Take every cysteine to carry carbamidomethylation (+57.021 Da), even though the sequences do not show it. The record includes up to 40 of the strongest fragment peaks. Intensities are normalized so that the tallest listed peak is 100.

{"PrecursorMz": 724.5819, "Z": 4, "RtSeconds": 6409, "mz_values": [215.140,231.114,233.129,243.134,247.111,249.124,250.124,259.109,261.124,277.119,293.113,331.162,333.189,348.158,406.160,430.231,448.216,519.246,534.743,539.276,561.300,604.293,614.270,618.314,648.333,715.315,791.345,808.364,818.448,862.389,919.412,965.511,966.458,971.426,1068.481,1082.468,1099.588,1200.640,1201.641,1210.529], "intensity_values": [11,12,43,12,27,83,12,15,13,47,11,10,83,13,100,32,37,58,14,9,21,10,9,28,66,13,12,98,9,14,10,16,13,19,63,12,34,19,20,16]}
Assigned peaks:
mz,ion
333.189,y3
448.216,y4
561.300,y5
648.333,y6
808.364,y7
971.426,y8
1068.481,y9
534.743,y9++
277.119,b2
406.160,b3
519.246,b4
618.314,b5
966.458,b8
259.109,b2-H2O
249.124,a2
215.140,int EL-CO
233.129,int PY-CO
243.134,int EL
261.124,int PY
293.113,int YE
Suggested sequence: [Acetyl]-AYELVANYFTGHQYQPYCSIDGTR [fairly high]
PTMs: acetylation on the N-terminus; Molecular formula: C130H183N33O41S; Precursor error: +0.5 ppm; Backbone bonds with an ion: 12 of 23; Stretches of unproven order: A1-Y2, A6-Y8, F9-Q15, G22-R24

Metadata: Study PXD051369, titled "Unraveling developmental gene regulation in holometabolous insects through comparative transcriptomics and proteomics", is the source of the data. The analysed material came from Bombyx mori. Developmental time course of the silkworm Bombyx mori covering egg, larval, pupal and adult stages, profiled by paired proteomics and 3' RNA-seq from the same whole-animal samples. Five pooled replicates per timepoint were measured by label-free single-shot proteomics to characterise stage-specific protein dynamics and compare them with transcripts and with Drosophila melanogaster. The sample: material: whole animal; time: egg, freshly laid (white); stage: egg. Digestion protease: trypsin. Instrument: Orbitrap Exploris 480, HCD.